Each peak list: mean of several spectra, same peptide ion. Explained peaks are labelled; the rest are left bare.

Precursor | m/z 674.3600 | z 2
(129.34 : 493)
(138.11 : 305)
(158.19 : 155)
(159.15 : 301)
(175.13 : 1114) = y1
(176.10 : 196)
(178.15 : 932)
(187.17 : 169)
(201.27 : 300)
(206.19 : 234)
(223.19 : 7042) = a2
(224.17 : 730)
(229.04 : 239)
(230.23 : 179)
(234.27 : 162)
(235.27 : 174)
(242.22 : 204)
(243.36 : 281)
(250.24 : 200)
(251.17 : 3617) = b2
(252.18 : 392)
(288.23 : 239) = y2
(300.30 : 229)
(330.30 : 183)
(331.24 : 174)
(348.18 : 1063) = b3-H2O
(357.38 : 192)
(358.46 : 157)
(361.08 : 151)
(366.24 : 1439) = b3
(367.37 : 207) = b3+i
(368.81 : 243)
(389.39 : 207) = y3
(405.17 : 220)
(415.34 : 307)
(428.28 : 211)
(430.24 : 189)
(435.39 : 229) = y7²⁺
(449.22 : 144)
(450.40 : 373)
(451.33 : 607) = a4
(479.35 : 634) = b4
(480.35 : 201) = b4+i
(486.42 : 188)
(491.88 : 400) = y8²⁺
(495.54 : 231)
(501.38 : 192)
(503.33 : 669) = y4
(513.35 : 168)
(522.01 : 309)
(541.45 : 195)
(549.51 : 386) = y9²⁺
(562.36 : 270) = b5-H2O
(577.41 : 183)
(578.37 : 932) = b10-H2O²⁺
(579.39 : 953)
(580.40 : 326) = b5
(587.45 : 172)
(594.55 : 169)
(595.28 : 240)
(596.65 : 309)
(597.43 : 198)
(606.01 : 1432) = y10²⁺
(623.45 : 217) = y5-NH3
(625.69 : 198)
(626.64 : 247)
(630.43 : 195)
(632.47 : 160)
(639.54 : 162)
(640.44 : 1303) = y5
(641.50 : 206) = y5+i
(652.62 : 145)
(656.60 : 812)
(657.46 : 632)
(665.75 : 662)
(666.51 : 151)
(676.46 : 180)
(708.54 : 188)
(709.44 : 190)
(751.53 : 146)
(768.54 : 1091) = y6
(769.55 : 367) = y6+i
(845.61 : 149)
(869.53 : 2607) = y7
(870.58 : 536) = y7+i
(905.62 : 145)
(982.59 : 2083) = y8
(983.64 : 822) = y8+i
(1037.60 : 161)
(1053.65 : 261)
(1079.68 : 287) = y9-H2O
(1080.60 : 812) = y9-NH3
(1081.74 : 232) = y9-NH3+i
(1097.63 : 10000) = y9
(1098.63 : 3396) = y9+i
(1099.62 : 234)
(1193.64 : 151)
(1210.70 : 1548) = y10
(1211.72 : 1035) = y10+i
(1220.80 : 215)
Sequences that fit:
1. HIDITQHNTLR | 99%
Monoisotopic mass: 1346.7055 Da
Explained intensity: 73%
Order not shown by the fragments: none

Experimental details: The material is from Zea mays. The technique used to fragment the peptides was HCD. Fragment m/z values are accurate only to about 0.5.